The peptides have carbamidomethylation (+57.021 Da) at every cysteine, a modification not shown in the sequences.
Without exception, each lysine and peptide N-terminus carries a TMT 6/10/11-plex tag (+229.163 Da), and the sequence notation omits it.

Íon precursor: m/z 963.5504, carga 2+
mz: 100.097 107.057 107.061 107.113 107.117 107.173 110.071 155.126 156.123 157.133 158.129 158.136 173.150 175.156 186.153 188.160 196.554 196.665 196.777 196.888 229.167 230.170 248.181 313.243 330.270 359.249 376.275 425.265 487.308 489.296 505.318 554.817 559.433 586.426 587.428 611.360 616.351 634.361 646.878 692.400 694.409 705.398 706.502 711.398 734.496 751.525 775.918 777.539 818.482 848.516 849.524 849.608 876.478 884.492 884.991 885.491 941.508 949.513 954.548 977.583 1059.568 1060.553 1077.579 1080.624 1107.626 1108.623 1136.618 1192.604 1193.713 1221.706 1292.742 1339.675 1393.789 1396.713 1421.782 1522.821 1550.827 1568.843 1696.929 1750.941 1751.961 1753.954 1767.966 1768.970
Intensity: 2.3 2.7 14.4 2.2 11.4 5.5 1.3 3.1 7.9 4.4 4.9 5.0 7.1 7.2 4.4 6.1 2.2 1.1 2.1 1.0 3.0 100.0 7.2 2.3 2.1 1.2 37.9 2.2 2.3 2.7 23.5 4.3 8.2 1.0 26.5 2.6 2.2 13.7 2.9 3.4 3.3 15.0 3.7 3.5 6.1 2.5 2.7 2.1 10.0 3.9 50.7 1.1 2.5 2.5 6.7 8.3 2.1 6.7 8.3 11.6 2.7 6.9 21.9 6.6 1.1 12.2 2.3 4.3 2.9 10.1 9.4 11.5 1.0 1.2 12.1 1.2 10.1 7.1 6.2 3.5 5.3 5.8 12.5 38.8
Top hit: KFDQMLAEEK (almost certain)
Mods: only the fixed ones
Precursor error: -2.0 ppm
Bonds covered: 9 of 9
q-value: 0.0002
Measured neutral mass: 1925.086 Da
Stretches of unproven order: none
Annotation:
y_1 376.28
y_2 505.32
y_3 634.36
y_4 705.40
y_5 818.48
y_6 949.51
y_7 1077.58
y_8 1192.60
y_9 1339.68
b_1 587.43
b_2 734.50
b_3 849.52
b_4 977.58
b_5 1108.62
b_5++ 554.82
b_6 1221.71
b_6++ 611.36
b_7 1292.74
b_7++ 646.88
b_8 1421.78
b_8++ 711.40
b_9 1550.83
b_9++ 775.92
y_1-NH3 359.25
y_2-H2O 487.31
y_3-H2O 616.35
y_7-H2O 1059.57
y_7-NH3 1060.55
a_1 559.43
a_2 706.50
a_5 1080.62
a_6 1193.71
a_8 1393.79
precursor-H2O++ 954.55
cleaved tag 230.17

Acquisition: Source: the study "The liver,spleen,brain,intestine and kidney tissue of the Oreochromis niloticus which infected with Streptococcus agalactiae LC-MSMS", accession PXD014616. Species of origin: Oreochromis niloticus niloticus. Sample details: fraction: 10. Cleaved with trypsin. Acquisition: HCD on Q Exactive.